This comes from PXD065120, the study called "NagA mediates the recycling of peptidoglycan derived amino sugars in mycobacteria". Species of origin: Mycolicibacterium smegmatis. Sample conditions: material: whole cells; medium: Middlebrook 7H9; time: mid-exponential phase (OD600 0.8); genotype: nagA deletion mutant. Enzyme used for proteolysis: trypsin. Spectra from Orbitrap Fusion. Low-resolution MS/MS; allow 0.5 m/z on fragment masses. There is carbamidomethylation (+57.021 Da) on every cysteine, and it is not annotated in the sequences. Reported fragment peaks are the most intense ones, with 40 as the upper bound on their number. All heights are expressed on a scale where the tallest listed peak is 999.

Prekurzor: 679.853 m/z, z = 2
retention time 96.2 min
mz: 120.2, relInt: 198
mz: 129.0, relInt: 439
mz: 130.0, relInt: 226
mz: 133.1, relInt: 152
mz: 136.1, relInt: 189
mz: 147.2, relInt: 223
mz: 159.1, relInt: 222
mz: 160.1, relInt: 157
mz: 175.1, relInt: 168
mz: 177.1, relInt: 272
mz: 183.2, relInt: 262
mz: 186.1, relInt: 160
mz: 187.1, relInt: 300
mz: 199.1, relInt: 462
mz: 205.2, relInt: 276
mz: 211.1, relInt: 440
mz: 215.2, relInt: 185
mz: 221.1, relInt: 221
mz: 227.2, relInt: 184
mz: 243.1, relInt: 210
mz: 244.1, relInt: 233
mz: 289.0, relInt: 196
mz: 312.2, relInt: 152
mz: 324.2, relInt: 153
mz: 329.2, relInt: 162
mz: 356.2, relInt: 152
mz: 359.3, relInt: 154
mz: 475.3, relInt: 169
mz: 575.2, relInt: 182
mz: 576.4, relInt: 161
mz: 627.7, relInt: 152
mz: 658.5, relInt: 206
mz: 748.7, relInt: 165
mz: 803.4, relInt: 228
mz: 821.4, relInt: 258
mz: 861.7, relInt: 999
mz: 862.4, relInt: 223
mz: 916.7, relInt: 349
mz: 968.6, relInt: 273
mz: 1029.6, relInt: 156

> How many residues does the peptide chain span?
Residue count: 12.

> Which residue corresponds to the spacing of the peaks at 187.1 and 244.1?
Here the gap is 57.0, a match for glycine (G) with its residue mass of 57.0.

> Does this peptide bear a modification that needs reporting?
Negative.

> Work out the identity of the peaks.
{"immonium F": 120.2, "y1-H2O": 129.0, "immonium Y": 136.1, "y1": 147.2, "a2": 159.1, "b2": 187.1, "b3": 244.1, "y3": 359.3, "y6": 658.5, "y7": 821.4, "y8": 968.6}

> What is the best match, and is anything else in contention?
GEGFFYGIELVK (near certain, 99%)

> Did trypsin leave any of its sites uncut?
Count: 0.

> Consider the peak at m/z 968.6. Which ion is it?
m/z 968.6: y8, the last 8 residues (FYGIELVK), charge 1+.